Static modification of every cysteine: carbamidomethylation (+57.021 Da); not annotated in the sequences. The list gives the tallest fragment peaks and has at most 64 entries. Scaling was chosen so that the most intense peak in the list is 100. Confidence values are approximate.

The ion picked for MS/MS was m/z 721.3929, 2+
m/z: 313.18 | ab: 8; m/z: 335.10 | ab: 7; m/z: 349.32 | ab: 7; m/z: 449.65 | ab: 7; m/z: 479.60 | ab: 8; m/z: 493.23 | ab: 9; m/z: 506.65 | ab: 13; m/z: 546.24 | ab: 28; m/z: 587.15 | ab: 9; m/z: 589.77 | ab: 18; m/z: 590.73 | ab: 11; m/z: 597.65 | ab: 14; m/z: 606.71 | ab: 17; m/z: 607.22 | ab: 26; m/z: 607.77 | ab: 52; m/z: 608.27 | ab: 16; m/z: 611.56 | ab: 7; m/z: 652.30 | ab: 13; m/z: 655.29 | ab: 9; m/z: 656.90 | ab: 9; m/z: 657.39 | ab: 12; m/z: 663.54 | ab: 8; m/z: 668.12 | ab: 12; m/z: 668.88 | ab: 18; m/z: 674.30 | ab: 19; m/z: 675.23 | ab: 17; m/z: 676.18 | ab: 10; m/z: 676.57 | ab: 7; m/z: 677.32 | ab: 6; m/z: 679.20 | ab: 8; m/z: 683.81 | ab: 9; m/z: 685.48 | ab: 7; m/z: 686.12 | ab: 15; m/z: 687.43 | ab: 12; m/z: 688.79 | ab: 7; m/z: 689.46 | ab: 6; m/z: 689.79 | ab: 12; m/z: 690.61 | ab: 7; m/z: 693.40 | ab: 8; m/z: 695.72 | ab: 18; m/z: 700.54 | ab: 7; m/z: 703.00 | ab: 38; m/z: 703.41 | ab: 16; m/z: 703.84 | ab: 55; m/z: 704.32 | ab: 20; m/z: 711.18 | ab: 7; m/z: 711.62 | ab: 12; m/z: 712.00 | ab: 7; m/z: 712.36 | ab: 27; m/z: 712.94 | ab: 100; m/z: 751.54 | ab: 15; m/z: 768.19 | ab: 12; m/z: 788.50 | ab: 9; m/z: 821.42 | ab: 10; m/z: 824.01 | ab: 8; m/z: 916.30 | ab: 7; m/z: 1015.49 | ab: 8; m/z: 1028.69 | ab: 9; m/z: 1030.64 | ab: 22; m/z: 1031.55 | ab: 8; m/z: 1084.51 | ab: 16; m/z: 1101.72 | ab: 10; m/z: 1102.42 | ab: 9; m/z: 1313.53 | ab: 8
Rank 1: GAVLANELKNNGNK, very strong, 99%
Modified residues: none; Matched intensity: 24%; Bonds covered: 8 of 13; Order taken from the database: G1-A2, N10-K14
Peaks accounted for: 546.24 [y5], 674.30 [y6 +K], 916.30 [y8 +EL], 1030.64 [y9 +N], 1101.72 [y10 +A], 607.77 [y11 2+ +L], 1313.53 [y12 +V], 655.29 [b7], 1084.51 [y10-NH3], 313.18 [a4], 657.39 [y12 2+ or y6-NH3], 712.36 [parent-H2O 2+], 1031.55 [y9 iso1]

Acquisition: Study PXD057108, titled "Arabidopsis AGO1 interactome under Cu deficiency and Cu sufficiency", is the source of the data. The sample was obtained from Arabidopsis thaliana. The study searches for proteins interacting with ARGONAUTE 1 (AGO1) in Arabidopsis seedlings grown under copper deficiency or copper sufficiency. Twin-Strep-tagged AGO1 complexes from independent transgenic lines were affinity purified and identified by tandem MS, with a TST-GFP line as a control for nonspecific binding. Conditions of this sample: strain: Col-0; material: seedlings; time: 12 days growth; extract: Strep-Tactin affinity purification of TST-AGO1 complexes. Protease for the digest: trypsin. MS/MS on Orbitrap Fusion, fragmentation by CID. Fragment tolerance: 0.5 m/z.